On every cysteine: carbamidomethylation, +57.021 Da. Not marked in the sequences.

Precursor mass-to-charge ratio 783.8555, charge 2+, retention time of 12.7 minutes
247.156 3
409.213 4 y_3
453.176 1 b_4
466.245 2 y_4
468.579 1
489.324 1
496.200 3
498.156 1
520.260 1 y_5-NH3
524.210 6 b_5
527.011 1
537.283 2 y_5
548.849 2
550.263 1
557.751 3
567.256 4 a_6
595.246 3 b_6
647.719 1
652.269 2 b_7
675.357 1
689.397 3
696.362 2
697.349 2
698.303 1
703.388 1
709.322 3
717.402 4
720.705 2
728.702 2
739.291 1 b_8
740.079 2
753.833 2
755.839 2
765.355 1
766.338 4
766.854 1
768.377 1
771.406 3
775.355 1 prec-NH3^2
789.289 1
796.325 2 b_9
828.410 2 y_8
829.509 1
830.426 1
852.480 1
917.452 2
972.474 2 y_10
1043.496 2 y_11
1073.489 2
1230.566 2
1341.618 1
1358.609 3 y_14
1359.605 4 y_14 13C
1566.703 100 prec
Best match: AHEDAAGSGPHAGYAR, confident, 99%
Modifications: none
Formula: C65H95N23O23
Calculated monoisotopic mass: 1565.6971 Da
Precursor error: -0.4 ppm
Cleavages seen: 10 of 15
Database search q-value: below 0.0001
Protein match: RNA polymerase sigma factor (CCNA_00393, A0A0H3C6Q7)
Order not shown by the fragments: A1-H2, E3-D4, P10-H11, Y14-R16

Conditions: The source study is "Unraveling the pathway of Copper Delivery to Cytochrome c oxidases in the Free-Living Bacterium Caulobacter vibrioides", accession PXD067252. The sample derives from Caulobacter vibrioides NA1000. Sample details: strain: NA1000; material: whole cells. Proteins were subjected to digestion with trypsin. Mass spectrometer used: timsTOF Pro.